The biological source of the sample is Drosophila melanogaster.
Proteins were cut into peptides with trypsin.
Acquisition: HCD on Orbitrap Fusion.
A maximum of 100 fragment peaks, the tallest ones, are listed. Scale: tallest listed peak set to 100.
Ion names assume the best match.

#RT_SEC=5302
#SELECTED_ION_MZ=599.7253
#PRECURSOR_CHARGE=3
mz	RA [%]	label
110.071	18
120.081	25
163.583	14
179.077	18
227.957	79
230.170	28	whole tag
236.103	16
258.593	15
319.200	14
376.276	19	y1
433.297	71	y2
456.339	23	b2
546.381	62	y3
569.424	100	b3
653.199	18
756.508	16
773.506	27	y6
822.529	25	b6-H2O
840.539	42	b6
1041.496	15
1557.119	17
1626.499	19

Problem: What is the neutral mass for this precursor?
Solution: Applying (m/z − 1.00728) × 3 yields 1796.154 Da.

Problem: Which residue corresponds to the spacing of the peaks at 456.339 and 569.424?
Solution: Observed 113.085, residue mass 113.084, matched to leucine or isoleucine (L/I).

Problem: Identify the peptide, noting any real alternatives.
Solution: [TMT6plex]-ILIPSSIAGAVIGK[TMT6plex] (confidence 99%)

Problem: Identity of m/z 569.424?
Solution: The ion b3 gives the peak at m/z 569.424; it corresponds to the first 3 residues (ILI), charge 1+.

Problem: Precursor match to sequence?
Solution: The deviation from the calculated m/z of 599.7253 is 0.0 ppm.

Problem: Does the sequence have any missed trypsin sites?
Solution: Zero missed sites.

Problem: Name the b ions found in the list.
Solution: b2, b3 and b6.